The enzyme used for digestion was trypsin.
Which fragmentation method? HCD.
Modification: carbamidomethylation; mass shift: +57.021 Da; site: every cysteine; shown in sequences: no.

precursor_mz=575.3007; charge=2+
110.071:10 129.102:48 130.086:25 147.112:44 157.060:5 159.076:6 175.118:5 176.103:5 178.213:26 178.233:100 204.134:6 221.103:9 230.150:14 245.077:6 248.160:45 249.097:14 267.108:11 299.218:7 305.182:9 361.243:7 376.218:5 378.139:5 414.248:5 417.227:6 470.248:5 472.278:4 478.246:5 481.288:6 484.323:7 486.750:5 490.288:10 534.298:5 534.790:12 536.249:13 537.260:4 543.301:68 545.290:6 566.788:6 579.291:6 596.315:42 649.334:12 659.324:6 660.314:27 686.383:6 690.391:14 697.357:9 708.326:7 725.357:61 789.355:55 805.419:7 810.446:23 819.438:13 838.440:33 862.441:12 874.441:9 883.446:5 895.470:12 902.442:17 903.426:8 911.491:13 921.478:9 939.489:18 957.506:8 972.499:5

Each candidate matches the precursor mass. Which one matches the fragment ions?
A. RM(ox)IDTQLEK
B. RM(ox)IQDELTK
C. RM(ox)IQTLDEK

B, sequence RM(ox)IQDELTK. Matched fragment ions of the b and y series: 3 for A, 9 for B and 4 for C.

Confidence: near certain
Matched peaks: y1-H2O 129.102, y1-NH3 130.086, y1 147.112, y2-H2O 230.150, y2 248.160, y3 361.243, b3 417.227, y4-H2O 472.278, b4-CH4SO 481.288, y4 490.288, precursor-CH4SO 2+ 543.301, b4 545.290, precursor-NH3 2+ 566.788, b5-CH4SO 596.315, b5 660.314, b6-CH4SO 725.357, b6 789.355, b7-CH4SO 838.440, a7 874.441, b7 902.442, b8-CH4SO 939.489